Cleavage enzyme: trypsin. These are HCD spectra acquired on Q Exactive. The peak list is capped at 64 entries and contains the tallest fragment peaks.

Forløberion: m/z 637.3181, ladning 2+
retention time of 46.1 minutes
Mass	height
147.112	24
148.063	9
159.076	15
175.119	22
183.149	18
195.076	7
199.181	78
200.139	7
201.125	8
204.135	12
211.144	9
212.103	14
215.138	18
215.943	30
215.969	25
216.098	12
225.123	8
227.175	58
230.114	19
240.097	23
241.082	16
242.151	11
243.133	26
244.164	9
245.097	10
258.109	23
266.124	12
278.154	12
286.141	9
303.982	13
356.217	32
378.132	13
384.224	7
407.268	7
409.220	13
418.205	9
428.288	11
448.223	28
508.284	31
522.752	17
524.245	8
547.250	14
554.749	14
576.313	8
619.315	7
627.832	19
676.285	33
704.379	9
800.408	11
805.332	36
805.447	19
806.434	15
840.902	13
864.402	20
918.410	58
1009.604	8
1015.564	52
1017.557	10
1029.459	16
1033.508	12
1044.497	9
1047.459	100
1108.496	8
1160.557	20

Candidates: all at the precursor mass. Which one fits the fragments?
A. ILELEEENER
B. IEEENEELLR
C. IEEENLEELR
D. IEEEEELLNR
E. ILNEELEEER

A

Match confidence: confident
Annotation: 175.119 (y1), 199.181 (a2), 227.175 (b2), 356.217 (b3), 418.205 (y3), 547.250 (y4), 676.285 (y5), 805.332 (y6), 918.410 (y7), 1029.459 (y8-H2O), 1047.459 (y8), 1160.557 (y9)